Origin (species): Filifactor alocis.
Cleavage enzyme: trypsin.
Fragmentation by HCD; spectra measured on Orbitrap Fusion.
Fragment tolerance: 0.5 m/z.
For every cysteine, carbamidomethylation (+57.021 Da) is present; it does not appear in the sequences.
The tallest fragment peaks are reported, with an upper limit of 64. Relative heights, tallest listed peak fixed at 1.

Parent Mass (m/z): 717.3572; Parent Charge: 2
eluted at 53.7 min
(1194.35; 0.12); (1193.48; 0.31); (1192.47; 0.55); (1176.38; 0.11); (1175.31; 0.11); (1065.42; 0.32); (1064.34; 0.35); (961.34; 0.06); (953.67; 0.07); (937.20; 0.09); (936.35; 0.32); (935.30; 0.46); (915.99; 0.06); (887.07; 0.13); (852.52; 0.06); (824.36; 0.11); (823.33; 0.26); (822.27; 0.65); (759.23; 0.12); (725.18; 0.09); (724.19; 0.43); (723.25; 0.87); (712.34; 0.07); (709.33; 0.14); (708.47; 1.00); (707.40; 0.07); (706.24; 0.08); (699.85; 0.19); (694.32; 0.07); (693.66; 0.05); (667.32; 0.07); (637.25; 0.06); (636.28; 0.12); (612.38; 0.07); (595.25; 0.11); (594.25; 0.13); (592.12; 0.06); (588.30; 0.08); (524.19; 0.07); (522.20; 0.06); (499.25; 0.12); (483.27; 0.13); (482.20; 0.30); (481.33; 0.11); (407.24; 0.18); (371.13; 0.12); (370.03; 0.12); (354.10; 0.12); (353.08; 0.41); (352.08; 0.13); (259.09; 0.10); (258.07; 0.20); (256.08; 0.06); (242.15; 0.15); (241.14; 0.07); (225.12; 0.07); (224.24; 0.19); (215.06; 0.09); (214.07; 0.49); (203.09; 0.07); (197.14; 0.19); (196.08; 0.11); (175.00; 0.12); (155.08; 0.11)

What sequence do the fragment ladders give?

Precursor m/z 717.3572 at 2+ works out to 1432.700 Da neutral mass.

y ladder, starting at 19.018 for water plus a proton, read from the C-terminus:
y1 175.00: +155.98 = R
y3 407.24: +232.24 = maybe M + T; order not shown
y4 522.20: +114.96 = D
y5 636.28: +114.08 = N
y6 723.25: +86.97 = S
y7 822.27: +99.02 = V
y8 935.30: +113.03 = L/I
y9 1064.34: +129.04 = E
y10 1192.47: +128.13 = K/Q
Gap from the last y ion to MH+: 241.24 = maybe K/Q + L/I; order not shown

b ladder (N-terminus first), start = proton (1.007):
b2 242.15: +241.14 = maybe K/Q + L/I; order not shown
b3 370.03: +127.88 = K/Q
b4 499.25: +129.22 = E
b5 612.38: +113.13 = L/I

Result: {241.14}(K/Q)ELVSND{232.24}R, incomplete where a mass is shown. Each L may be isoleucine.

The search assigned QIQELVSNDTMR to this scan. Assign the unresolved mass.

241.14: QI, 241.143 by calculation
232.24: TM, 232.088 by calculation
Calculated mass 1432.698 Da; observed 1432.700 Da.

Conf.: almost certain, 99%
Annotated peaks:
175.00 y1
214.07 a2
224.24 b2-H2O
242.15 b2
352.08 b3-H2O
353.08 b3-NH3
354.10 b3-NH3 iso1
370.03 b3
407.24 y3
481.33 b4-H2O
482.20 b4-NH3
483.27 b4-NH3 iso1
499.25 b4
522.20 y4
594.25 b5-H2O
612.38 b5
636.28 y5
637.25 y5 iso1
694.32 b6-NH3
706.24 y6-NH3
708.47 precursor-H2O²⁺
723.25 y6
724.19 y6 iso1
822.27 y7
823.33 y7 iso1
935.30 y8
936.35 y8 iso1
1064.34 y9
1192.47 y10
1193.48 y10 iso1